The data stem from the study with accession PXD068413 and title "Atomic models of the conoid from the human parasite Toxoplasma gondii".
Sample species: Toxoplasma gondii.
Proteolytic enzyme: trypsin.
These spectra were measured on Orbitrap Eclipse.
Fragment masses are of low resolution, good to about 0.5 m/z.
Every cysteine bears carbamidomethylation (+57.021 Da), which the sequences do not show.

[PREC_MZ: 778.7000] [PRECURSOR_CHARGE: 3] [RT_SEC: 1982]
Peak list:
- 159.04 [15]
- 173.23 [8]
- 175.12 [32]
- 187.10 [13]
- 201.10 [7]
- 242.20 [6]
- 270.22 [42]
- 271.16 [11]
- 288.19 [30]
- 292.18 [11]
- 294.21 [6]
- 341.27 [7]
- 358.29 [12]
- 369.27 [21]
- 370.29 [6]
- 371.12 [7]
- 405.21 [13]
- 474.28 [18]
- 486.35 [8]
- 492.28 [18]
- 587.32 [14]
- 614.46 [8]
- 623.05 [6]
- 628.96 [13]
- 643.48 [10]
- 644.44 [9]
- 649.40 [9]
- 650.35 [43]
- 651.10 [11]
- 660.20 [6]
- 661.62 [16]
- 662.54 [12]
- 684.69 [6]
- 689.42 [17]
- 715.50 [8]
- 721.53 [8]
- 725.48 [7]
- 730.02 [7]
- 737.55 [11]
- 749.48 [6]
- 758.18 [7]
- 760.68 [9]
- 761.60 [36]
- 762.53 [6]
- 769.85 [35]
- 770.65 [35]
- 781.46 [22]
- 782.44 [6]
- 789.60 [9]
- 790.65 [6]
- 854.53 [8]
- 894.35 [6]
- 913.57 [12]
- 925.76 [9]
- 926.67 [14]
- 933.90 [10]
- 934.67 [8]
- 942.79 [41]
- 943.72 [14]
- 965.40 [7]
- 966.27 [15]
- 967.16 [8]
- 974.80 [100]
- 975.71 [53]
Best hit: SVTVPGSEGAMTM(+15.99)TNGHSQTVAR
Confidence: 75%
Runners-up: SVTVPGSEGAM(+15.99)TMTNGHSQTVAR [20%]
The fragments leave the site open.
Source protein: ATP synthase, putative (TGME49_226000, A0A125YRE3)
Location: 64-86
Organism: Toxoplasma gondii
Annotation under the best match: [(175.12, "y1 +R"), (173.23, "y3++ +VA"), (661.62, "y6 +SQT"), (725.48, "y13++"), (789.60, "y15++ +GA"), (974.80, "y19++"), (650.35, "y19+++"), (187.10, "b2 +SV"), (288.19, "b3 +T"), (965.40, "y19-H2O++"), (270.22, "b3-H2O"), (369.27, "b4-H2O"), (159.04, "a2"), (370.29, "b4-H2O iso1")]